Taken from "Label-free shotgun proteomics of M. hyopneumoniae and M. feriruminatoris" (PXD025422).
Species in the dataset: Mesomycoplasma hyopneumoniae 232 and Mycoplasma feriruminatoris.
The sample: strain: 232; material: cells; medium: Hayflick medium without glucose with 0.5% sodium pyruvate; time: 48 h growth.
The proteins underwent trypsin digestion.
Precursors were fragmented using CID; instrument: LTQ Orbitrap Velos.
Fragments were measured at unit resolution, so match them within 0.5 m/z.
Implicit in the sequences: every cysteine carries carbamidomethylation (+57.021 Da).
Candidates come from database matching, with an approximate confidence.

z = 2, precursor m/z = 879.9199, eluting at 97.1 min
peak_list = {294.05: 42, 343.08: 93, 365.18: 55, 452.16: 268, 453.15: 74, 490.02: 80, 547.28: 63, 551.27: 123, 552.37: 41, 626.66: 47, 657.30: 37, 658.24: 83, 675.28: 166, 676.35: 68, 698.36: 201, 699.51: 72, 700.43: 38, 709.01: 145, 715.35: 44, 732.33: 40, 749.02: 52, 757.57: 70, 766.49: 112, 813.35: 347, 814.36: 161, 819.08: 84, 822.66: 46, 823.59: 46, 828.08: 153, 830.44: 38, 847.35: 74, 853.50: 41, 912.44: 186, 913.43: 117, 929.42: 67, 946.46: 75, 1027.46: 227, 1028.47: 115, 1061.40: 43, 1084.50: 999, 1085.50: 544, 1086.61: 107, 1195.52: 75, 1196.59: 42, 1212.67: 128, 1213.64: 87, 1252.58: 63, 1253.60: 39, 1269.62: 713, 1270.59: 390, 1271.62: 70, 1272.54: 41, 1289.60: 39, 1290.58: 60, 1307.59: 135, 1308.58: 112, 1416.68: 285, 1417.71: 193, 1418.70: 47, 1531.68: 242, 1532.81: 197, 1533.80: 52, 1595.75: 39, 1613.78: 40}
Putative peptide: NLDFGQGDVDFVSAFK
Confidence in the match: 99%
PTMs: none
Formula: C80H115N19O26
Backbone bonds with an ion: 13 of 15
Source protein: L-ribulose-5-phosphate 3-epimerase (sgaU, Q600L5)
Species: Mesomycoplasma hyopneumoniae
Observed mass: 1757.825 Da
Annotated peaks: 294.05 = y2, 343.08 = b3, 365.18 = y3, 452.16 = y4, 453.15 = y4 isotope, 490.02 = b4, 547.28 = b5, 551.27 = y5, 552.37 = y5 isotope, 657.30 = b6-H2O, 658.24 = b6-NH3, 675.28 = b6, 676.35 = b6 isotope, 698.36 = y6, 699.51 = y6 isotope, 709.01 = y13++, 715.35 = b7-NH3, 732.33 = b7, 766.49 = y14++, 813.35 = y7, 814.36 = y7 isotope, 830.44 = b8-NH3, 847.35 = b8, 912.44 = y8, 913.43 = y8 isotope, 929.42 = b9-NH3, 946.46 = b9, 1027.46 = y9, 1028.47 = y9 isotope, 1061.40 = b10, 1084.50 = y10, 1085.50 = y10 isotope, 1195.52 = y11-NH3, 1196.59 = y11-NH3 isotope, 1212.67 = y11, 1213.64 = y11 isotope, 1252.58 = y12-NH3, 1253.60 = y12-NH3 isotope, 1269.62 = y12, 1270.59 = y12 isotope, 1289.60 = b12-H2O, 1290.58 = b12-NH3, 1307.59 = b12, 1308.58 = b12 isotope, 1416.68 = y13, 1417.71 = y13 isotope, 1531.68 = y14, 1532.81 = y14 isotope, 1595.75 = b15-NH3